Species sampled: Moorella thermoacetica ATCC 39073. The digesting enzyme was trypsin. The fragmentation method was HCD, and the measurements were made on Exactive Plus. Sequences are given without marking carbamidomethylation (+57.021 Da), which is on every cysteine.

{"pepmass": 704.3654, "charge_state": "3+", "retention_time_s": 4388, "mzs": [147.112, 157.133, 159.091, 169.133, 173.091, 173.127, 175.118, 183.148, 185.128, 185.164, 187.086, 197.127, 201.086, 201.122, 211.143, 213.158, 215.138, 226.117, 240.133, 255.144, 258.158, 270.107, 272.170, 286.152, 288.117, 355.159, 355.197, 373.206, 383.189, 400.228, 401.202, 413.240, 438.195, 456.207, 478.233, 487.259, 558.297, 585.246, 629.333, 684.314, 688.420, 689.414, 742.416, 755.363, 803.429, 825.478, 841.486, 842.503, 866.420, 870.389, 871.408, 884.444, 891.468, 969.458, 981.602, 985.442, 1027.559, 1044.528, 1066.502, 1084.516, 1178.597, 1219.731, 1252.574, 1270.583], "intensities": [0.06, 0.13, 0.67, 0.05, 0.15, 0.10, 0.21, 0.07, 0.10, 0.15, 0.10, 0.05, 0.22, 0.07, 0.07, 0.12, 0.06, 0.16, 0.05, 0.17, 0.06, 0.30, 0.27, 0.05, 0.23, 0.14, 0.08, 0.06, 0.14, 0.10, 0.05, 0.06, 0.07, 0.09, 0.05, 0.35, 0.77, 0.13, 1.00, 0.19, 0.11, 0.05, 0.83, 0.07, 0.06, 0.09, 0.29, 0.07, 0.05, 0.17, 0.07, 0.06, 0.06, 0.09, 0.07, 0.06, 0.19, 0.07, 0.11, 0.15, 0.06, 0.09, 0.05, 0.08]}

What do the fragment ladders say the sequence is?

The 3+ precursor at m/z 704.3654 corresponds to a neutral mass of 2110.074 Da.

The y series goes from the C-terminus, and its starting value is water plus a proton (19.018):
y1 175.118: +156.100 = R
y2 272.170: +97.052 = P
y3 400.228: +128.058 = Q
y4 487.259: +87.031 = S
y5 558.297: +71.038 = A
y6 629.333: +71.036 = A
y7 742.416: +113.083 = L/I
y8 841.486: +99.070 = V
y9 1027.559: +186.073 = W
End of the y ladder to MH+: 1083.52 = unidentified residues

b series (read from the N-terminus; start 1.007, a proton):
b2 201.086: +200.079 = possibly A + E
b3 288.117: +87.031 = S
b4 401.202: +113.085 = L/I
b ion 985.442: +584.240 = unidentified residues
b ion 1084.516: +99.074 = V
b ion 1270.583: +186.067 = W

From these steps alone: <gap 200.079>SL<gap 584.240>VWVLAASQPR. L = Leu or Ile.

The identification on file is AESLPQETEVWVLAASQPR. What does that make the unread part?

200.079 = AE (calculated 200.080)
584.240 = PQETE (calculated 584.244)
Its calculated mass is 2110.069 Da, and the precursor gives 2110.074.

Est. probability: 99%
Peaks accounted for:
mz,ion
175.118,y1
272.170,y2
400.228,y3
487.259,y4
558.297,y5
629.333,y6
742.416,y7
841.486,y8
1027.559,y9
201.086,b2
288.117,b3
401.202,b4
985.442,b9
1084.516,b10
1270.583,b11
255.144,y2-NH3
270.107,b3-H2O
383.189,b4-H2O
1066.502,b10-H2O
1252.574,b11-H2O
173.091,a2
373.206,a4
157.133,LA-CO internal
173.127,SL-CO internal
183.148,LP-CO internal
185.128,LA internal
185.164,VL-CO internal
201.122,SL internal
211.143,LP internal
213.158,VL internal
226.117,PQ internal
258.158,VW-CO internal
286.152,VW internal
355.159,PQE internal
456.207,PQET internal
585.246,PQETE internal
684.314,PQETEV internal
159.091,imm(W)